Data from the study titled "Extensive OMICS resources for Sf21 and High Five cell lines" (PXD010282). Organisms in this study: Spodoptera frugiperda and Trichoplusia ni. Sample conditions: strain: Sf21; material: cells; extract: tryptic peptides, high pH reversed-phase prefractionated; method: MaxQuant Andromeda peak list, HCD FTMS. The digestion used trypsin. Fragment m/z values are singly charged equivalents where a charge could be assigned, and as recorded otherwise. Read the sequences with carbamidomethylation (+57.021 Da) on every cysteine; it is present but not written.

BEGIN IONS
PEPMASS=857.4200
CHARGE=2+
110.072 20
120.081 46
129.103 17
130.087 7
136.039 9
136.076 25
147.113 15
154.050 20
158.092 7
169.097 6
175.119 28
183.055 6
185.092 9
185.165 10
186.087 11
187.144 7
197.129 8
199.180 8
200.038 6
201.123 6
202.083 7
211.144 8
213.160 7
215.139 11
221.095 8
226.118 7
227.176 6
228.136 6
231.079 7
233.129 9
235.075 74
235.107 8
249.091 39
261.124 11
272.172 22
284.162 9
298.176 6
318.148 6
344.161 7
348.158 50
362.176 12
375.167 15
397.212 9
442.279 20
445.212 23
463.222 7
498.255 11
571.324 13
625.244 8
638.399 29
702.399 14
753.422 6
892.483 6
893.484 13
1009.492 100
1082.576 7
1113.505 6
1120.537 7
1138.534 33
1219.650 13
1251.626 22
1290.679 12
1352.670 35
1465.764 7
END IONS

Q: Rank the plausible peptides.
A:
- M[+15.9949]TLTIEPGCYFIPR - 0.99

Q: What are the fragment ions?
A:
120.081 immonium F
136.076 immonium Y
158.092 y1-17
175.119 y1
185.092 b2-64
187.144 int. TL-28
197.129 int. TL-18
211.144 int. IP
215.139 int. TL
221.095 a2
231.079 b2-18
249.091 b2
272.172 y2
298.176 b3-64
344.161 b3-18
362.176 b3
397.212 int. IEPG
445.212 b4-18
463.222 b4
625.244 int. PGCYF
1009.492 y8
1138.534 y9
1251.626 y10
1352.670 y11
1465.764 y12

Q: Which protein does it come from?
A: Xaa-Pro dipeptidase (LOC118267840, A0A9R0DP04, Spodoptera frugiperda), residues 459 to 472; number of other genes with the same peptide: 1.

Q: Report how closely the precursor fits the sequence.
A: Compared with the calculated m/z (857.4206), the error amounts to -0.7 ppm.